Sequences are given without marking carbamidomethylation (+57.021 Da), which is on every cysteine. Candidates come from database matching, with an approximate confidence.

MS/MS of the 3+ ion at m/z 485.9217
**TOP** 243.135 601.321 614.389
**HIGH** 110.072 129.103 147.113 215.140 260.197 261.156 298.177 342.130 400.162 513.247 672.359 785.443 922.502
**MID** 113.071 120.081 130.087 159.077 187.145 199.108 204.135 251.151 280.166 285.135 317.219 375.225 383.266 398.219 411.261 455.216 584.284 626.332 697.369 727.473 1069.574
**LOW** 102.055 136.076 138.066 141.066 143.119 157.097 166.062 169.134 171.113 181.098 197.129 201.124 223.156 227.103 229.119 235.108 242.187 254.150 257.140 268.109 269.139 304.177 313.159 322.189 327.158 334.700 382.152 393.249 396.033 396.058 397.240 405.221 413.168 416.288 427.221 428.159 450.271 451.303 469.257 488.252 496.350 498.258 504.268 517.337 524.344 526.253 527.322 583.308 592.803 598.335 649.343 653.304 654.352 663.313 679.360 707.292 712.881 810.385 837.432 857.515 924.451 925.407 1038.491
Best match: GTIDFHLAPEDLK - high
Modifications: none; Elemental formula: C66H102N16O21; Monoisotopic mass: 1454.7405 Da; Backbone bonds with an ion: 11 of 12; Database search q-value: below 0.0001
Peak identities:
  147.113 y1
  260.197 y2
  375.225 y3
  504.268 y4
  601.321 y5
  672.359 y6
  785.443 y7
  922.502 y8
  1069.574 y9
  592.803 y10²⁺
  649.343 y11²⁺
  159.077 b2
  129.103 y1-H2O
  130.087 y1-NH3
  242.187 y2-H2O
  583.308 y5-H2O
  654.352 y6-H2O
  141.066 b2-H2O
  254.150 b3-H2O
  653.304 b6-H2O
  327.158 b6-H2O²⁺
  837.432 b8-H2O
  322.189 int(HLA)
  342.130 int(PED)
  398.219 int(FHL)
  400.162 int(DFH)
  413.168 int(APED)
  455.216 int(PEDL)
  469.257 int(FHLA)
  513.247 int(IDFH)
  102.055 imm E
  110.072 imm H
  120.081 imm F
Probably mixed in: LEIPTVIGK (2+, m/z 485.30): y2 204.135, b2 243.135, y3 317.219, y4 416.288, y5 517.337, y6 614.389, y7 727.473

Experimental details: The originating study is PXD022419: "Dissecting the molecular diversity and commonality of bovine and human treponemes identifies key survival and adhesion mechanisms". Proteolysis was carried out with trypsin. Measured on Q Exactive.